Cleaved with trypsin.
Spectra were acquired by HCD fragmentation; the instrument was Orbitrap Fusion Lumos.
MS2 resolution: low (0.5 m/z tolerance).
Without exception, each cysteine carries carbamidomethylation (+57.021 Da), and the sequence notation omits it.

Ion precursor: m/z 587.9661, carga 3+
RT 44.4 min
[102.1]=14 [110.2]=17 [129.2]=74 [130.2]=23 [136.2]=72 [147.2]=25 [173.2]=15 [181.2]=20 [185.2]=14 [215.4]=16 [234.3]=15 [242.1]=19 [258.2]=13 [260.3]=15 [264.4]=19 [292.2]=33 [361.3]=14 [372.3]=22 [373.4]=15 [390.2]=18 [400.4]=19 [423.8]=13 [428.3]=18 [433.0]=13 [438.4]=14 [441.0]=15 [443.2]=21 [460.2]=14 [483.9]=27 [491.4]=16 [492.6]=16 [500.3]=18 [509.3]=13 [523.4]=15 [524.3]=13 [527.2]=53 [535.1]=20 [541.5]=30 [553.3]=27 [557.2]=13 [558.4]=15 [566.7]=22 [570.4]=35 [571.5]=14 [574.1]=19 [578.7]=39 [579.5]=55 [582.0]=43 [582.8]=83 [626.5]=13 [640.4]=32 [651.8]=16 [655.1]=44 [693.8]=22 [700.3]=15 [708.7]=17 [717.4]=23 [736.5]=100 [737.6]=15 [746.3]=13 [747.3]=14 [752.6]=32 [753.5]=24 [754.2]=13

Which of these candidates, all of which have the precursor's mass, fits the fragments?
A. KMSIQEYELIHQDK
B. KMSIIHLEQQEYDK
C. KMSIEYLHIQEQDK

A; KMSIQEYELIHQDK.

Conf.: almost certain
Fragment annotation: immonium H = 110.2, y1-H2O = 129.2, immonium Y = 136.2, y1 = 147.2, y3 = 390.2, b7++ = 441.0, y4-H2O = 509.3, y8++ = 523.4, y4 = 527.2, p-H2O+++ = 582.0, y5 = 640.4, y10++ = 651.8, y11++ = 708.7, b6 = 717.4